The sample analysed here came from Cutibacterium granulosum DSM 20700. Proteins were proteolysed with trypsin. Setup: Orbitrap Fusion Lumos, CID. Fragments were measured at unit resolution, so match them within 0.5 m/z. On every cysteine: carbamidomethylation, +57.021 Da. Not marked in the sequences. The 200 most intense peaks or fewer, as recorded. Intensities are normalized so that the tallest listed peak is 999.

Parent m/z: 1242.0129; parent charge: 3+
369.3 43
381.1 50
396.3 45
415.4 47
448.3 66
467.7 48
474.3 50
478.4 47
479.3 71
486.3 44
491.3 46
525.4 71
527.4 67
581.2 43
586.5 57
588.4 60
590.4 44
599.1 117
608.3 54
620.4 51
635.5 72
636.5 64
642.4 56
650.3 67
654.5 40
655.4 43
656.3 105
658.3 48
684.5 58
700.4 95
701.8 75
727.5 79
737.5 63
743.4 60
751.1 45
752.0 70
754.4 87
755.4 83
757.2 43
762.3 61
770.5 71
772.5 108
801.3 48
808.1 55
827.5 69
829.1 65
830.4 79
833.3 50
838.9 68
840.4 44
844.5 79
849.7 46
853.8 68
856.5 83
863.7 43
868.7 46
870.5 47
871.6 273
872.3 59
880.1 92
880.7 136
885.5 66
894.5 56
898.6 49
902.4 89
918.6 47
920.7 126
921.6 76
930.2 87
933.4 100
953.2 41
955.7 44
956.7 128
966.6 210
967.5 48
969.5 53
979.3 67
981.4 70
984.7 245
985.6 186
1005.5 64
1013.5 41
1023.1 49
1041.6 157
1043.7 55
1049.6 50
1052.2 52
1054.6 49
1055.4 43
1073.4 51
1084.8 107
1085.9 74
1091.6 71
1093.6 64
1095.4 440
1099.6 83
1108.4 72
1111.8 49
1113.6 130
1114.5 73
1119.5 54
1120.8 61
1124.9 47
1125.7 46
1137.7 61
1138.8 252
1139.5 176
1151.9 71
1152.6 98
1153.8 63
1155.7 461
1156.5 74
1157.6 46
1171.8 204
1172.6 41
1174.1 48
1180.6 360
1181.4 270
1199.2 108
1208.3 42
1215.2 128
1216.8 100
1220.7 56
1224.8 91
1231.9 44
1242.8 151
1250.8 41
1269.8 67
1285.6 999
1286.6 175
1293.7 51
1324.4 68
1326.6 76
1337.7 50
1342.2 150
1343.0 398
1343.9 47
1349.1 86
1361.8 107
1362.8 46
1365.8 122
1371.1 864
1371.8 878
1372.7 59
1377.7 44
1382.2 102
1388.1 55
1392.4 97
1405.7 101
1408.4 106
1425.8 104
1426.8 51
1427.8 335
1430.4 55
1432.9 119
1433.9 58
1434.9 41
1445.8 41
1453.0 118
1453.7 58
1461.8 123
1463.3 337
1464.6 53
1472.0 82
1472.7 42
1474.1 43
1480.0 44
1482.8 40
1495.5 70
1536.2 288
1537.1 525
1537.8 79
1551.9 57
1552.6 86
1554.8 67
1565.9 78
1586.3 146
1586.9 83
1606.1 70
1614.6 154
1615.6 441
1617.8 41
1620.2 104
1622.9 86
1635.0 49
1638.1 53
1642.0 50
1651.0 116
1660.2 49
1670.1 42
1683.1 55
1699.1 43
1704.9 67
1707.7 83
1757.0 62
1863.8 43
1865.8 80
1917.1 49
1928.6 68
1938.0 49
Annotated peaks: y4 (448.3); y6 (650.3); y18^2 (930.2); y22^2 (1095.4); y24^2 (1180.6); y26^2 (1285.6); y27^2 (1342.2); y28^2 (1371.1); y31^2 (1536.2); y32^2 (1586.3); y33^2 (1614.6); b4 (369.3); b9 (871.6); b11 (1041.6); b12 (1155.7); b14 (1365.8); b17 (1622.9); y10-NH3 (1099.6); b7-H2O (635.5); b10-H2O (966.6); b12-H2O (1137.7); a8 (772.5); b10 or y9-H2O (984.7); b29^2 or y28-H2O^2 (1361.8); b10-H2O M+1 (967.5)
Candidates, best first:
1) LVVGQGVM(ox)AIGNPLGLSGSVTTGVISALNRPVTTSGER: highly likely, 90%
Mods: oxidation on M8; Formula: C159H275N47O53S; Mass error: +4.8 ppm; Matched intensity: 28%; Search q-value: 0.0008; Source protein: Peptidase S1 and S6 chymotrypsin/Hap (H641_03038, U1FE16); Residues: 123-160; Organism: Cutibacterium granulosum; Measured neutral mass: 3723.017 Da; Residues the ladder does not order: L1-G4, M8-A9, P13-L14, G15-L16, G18-V20, T21-V32, S35-R38